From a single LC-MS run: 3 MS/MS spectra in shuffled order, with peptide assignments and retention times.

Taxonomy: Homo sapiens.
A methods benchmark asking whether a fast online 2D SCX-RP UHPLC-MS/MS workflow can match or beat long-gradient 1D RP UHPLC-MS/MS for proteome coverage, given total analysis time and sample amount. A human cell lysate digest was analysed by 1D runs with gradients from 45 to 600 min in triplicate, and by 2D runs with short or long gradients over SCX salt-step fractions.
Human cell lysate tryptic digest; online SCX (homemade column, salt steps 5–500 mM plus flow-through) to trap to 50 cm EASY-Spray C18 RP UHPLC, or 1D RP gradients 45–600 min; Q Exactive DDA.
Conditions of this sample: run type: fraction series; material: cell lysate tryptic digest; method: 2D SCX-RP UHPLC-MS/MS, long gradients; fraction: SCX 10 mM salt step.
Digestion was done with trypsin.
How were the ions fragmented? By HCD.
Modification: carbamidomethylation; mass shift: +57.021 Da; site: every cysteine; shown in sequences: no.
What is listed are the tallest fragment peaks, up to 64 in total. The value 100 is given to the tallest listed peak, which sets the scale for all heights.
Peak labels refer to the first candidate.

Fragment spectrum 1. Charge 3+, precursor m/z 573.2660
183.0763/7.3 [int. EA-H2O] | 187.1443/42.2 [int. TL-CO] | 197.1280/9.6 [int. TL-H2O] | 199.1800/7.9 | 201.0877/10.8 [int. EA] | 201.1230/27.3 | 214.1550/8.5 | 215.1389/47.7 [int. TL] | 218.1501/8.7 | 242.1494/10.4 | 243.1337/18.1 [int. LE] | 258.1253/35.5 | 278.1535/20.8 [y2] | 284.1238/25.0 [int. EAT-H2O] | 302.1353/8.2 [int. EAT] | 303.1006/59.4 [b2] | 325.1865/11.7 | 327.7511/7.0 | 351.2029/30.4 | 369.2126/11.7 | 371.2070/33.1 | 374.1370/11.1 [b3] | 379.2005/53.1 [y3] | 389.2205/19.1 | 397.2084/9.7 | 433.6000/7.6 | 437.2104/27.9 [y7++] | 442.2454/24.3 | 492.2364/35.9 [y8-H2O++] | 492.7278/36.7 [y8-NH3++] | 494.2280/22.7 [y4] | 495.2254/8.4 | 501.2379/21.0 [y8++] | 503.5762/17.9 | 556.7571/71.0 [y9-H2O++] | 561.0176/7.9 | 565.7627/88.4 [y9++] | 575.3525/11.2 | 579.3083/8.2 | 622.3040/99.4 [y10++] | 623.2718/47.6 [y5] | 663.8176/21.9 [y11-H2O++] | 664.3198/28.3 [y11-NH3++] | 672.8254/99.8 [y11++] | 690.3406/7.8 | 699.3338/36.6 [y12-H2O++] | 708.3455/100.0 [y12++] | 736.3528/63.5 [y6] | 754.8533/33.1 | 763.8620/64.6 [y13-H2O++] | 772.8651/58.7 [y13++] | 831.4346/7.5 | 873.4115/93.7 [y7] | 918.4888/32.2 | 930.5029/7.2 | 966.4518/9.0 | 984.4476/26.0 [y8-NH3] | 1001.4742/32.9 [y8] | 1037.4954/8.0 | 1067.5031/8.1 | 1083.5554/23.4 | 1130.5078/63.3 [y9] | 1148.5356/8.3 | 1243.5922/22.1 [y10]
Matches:
1. (ac)-MEATLEQHLEDTMK, 99%
Elution time: 128.7 minutes

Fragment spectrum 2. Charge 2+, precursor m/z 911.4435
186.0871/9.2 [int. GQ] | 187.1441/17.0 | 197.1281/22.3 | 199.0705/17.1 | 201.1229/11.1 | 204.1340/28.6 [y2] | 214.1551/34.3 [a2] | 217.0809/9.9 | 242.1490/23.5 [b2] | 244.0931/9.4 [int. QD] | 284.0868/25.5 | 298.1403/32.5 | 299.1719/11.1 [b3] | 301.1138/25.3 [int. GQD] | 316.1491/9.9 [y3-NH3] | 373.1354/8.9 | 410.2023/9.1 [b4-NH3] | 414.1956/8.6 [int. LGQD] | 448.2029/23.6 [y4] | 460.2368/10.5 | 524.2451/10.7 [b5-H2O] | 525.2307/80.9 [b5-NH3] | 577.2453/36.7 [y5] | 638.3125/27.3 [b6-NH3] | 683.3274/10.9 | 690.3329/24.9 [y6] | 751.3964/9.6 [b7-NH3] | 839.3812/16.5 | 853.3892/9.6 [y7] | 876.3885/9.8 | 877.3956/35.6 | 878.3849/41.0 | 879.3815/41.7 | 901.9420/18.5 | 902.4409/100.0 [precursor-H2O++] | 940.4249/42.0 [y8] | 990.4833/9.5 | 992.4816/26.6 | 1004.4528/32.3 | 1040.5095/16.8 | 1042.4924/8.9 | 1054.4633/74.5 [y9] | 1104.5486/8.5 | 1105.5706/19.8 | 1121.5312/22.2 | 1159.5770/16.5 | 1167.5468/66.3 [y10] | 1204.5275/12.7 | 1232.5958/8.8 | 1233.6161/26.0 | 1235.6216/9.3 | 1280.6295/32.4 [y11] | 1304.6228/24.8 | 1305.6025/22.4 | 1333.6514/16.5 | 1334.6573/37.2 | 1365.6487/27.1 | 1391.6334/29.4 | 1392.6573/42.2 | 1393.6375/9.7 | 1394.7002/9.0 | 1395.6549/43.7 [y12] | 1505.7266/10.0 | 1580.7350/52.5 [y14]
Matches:
1. QLGQDLLNSYIEN(deam)EGK, 99%
Elution time: 121.0 minutes

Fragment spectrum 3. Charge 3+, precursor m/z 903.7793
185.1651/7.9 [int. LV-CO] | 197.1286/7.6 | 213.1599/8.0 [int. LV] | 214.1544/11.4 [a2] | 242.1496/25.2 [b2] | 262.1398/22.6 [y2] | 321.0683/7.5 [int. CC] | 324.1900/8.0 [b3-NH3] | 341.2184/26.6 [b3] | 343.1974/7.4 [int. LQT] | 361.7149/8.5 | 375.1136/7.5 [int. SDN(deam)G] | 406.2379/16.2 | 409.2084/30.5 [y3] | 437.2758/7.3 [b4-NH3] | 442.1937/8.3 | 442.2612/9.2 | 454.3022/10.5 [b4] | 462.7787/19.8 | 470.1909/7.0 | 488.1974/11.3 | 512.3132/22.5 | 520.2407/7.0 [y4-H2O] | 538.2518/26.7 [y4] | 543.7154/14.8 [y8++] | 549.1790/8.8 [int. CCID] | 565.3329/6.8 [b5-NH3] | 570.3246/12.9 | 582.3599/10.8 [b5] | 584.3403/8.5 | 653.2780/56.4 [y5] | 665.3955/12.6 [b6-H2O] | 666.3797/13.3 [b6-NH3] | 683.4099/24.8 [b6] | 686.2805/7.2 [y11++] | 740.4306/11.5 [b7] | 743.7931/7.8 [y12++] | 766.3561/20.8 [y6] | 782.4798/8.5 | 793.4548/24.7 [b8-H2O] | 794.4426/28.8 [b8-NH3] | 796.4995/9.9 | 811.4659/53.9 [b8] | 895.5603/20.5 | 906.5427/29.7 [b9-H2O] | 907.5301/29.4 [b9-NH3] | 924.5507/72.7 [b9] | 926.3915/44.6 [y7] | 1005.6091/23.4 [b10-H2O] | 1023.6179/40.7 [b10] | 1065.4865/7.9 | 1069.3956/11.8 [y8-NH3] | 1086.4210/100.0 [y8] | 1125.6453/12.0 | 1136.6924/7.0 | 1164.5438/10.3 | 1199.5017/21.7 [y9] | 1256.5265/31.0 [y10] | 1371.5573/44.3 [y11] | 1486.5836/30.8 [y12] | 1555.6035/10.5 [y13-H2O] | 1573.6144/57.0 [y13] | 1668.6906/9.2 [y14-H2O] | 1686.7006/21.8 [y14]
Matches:
1. QLVLQTGALVLSDN(deam)GICCIDEFDK, 99%
Elution time: 149.5 minutes